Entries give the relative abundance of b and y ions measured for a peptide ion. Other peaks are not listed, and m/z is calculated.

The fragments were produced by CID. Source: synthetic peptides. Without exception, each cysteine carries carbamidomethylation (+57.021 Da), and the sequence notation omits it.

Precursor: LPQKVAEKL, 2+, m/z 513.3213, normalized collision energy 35
211.144	2	b2
234.152	1	b4++
260.197	5	y2
280.176	1	y5++
339.203	2	b3
344.224	1	y6++
389.239	2	y3
408.253	3	y7++
447.774	46	b8++
456.779	100	y8++
460.277	5	y4
467.298	3	b4
559.345	6	y5
566.366	3	b5
637.403	4	b6
687.440	8	y6
766.446	12	b7
815.499	7	y7
894.541	1	b8
912.551	3	y8

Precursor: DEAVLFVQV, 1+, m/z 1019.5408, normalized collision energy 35
316.114	2	b3
415.182	2	b4
492.282	5	y4
528.266	12	b5
605.366	5	y5
675.335	34	b6
704.434	3	y6
774.403	100	b7
902.462	44	b8

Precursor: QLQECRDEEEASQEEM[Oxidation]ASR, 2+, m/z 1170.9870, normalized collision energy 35
333.188	1	y3
370.208	1	b3
480.223	4	y4
609.266	7	y5
659.272	1	b10++
659.282	1	b5
706.286	1	y12++
738.307	3	b12++
738.309	3	y6
763.799	1	y13++
802.336	1	b13++
815.383	3	b6
841.850	2	y14++
866.367	1	y7
921.865	31	y15++
930.410	19	b7
931.379	8	b15++
953.399	4	y8
986.386	2	y16++
1004.897	1	b16++
1024.436	14	y9
1050.416	2	y17++
1059.452	6	b8
1083.931	1	b18++
1153.479	100	y10
1188.495	7	b9
1282.522	7	y11
1317.538	11	b10
1388.575	3	b11
1411.564	19	y12
1475.607	1	b12
1526.591	3	y13
1603.665	1	b13
1682.692	1	y14
1732.708	5	b14
1842.723	1	y15
1861.750	4	b15
1971.766	1	y16

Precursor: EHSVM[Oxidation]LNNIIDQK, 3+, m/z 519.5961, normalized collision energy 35
147.113	1	y1
227.108	1	b4++
252.145	1	y4++
267.109	2	b2
275.171	6	y2
300.626	2	b5++
308.687	1	y5++
354.141	1	b3
357.168	4	b6++
365.708	4	y6++
390.198	22	y3
414.189	13	b7++
422.730	3	y7++
453.209	4	b4
471.211	32	b8++
479.272	4	y8++
503.282	100	y4
527.753	22	b9++
552.790	2	y9++
584.295	17	b10++
600.245	5	b5
602.324	2	y10++
616.366	13	y5
641.808	9	b11++
645.840	1	y11++
705.838	3	b12++
713.329	5	b6
714.369	2	y12++
730.409	13	y6
827.372	6	b7
844.452	3	y7
941.415	7	b8
957.536	1	y8
1054.499	1	b9
1104.572	1	y9

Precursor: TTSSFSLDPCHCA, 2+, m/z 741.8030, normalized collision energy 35
250.086	1	y2
290.135	1	b3
377.167	1	b4
380.131	1	y6++
387.145	4	y3
480.189	1	y8++
524.235	5	b5
547.175	3	y4
553.723	1	y9++
597.239	2	y10++
611.267	4	b6
617.264	2	b11++
640.755	15	y11++
644.228	100	y5
691.279	2	y12++
697.279	12	b12++
724.351	32	b7
759.255	43	y6
839.378	46	b8
872.339	15	y7
936.431	1	b9
959.371	39	y8
1096.462	2	b10
1106.439	9	y9
1193.471	6	y10
1233.521	3	b11
1280.503	9	y11

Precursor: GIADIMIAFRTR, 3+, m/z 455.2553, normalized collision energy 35
171.113	6	b2
175.119	1	y1
216.638	1	y3++
242.150	1	b3
290.172	1	y4++
325.690	1	y5++
357.177	1	b4
382.232	1	y6++
432.268	1	y3
447.753	4	y7++
470.261	1	b5
504.295	2	y8++
561.808	12	y9++
595.324	1	b11++
597.327	100	y10++
601.301	1	b6
650.373	1	y5
653.869	1	y11++
714.385	1	b7
763.457	1	y6
785.423	1	b8
932.491	1	b9

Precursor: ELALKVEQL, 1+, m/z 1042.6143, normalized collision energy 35
314.171	7	b3
389.203	1	y3
427.255	18	b4
488.271	2	y4
555.350	19	b5
616.366	36	y5
654.419	100	b6
729.451	29	y6
783.461	88	b7
800.488	32	y7
911.520	86	b8
913.572	8	y8

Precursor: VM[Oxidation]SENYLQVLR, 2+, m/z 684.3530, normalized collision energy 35
247.111	11	b2
288.203	13	y2
334.143	3	b3
387.271	22	y3
396.242	1	y6++
453.264	1	y7++
463.186	4	b4
515.330	36	y4
517.785	1	y8++
561.301	2	y9++
577.229	6	b5
628.414	32	y5
634.819	18	y10++
740.292	8	b6
791.477	16	y6
853.376	10	b7
905.520	27	y7
981.435	12	b8
1034.563	12	y8
1080.503	12	b9
1121.595	100	y9
1193.587	14	b10
1268.630	1	y10

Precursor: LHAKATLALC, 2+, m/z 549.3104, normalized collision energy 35
179.048	50	y1
251.150	43	b2
261.163	2	b5++
292.133	63	y2
322.187	16	b3
363.170	18	y3
368.229	4	b7++
403.748	20	b8++
424.239	1	y8++
450.282	2	b4
460.290	61	b9++
476.254	12	y4
492.768	53	y9++
521.319	15	b5
577.301	4	y5
622.367	5	b6
648.339	6	y6
735.451	31	b7
776.433	16	y7
806.488	57	b8
847.471	82	y8
919.572	100	b9
984.530	2	y9

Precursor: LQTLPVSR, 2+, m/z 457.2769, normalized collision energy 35
175.119	2	y1
229.640	1	y4++
242.150	37	b2
262.151	1	y2
286.182	1	y5++
336.706	1	y6++
343.198	11	b3
361.219	1	y3
400.735	5	y7++
553.334	1	b5
571.356	14	y5
652.403	1	b6
672.404	100	y6
739.435	1	b7
800.462	1	y7

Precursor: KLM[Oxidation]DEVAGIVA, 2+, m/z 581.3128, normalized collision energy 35
189.123	9	y2
242.186	1	b2
302.207	1	y3
359.229	1	y4
389.222	1	b3
402.202	1	b7++
430.266	3	y5
430.713	3	b8++
487.255	35	b9++
504.249	1	b4
529.334	1	y6
536.789	100	b10++
633.291	1	b5
658.377	1	y7
732.360	3	b6
773.404	1	y8
803.397	3	b7
860.418	5	b8
920.439	1	y9
973.502	45	b9
1072.571	1	b10

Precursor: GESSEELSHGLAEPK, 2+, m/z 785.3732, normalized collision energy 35
244.166	19	y2
274.103	2	b3
361.135	1	b4
373.208	5	y3
376.208	1	y7++
444.245	7	y4
476.267	1	y9++
490.178	2	b5
507.212	1	b10++
557.329	7	y5
599.273	1	b12++
605.309	4	y11++
614.351	29	y6
619.221	3	b6
648.825	12	y12++
663.794	2	b13++
692.341	44	y13++
712.320	1	b14++
732.305	9	b7
751.410	33	y7
756.862	2	y14++
819.337	5	b8
838.442	58	y8
951.526	31	y9
956.396	18	b9
1013.417	7	b10
1080.568	22	y10
1126.501	19	b11
1197.538	23	b12
1209.611	8	y11
1296.643	4	y12
1326.581	100	b13
1383.675	3	y13
1423.634	1	b14

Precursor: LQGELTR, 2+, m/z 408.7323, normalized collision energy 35
175.119	2	y1
242.150	32	b2
276.167	3	y2
288.161	1	y5++
299.171	3	b3
352.190	8	y6++
389.251	5	y3
428.214	2	b4
518.293	3	y4
541.298	1	b5
575.315	100	y5
642.346	1	b6
703.373	5	y6

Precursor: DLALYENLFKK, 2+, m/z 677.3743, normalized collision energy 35
229.118	25	b2
275.208	4	y2
300.155	39	b3
325.205	1	y5++
413.239	10	b4
422.276	7	y3
471.258	8	y7++
527.800	31	y8++
535.360	3	y4
563.319	68	y9++
576.303	5	b5
619.861	30	y10++
649.403	17	y5
705.345	3	b6
778.446	38	y6
819.388	2	b7
932.472	8	b8
941.509	100	y7
1054.593	35	y8
1079.541	6	b9
1125.630	25	y9
1207.636	1	b10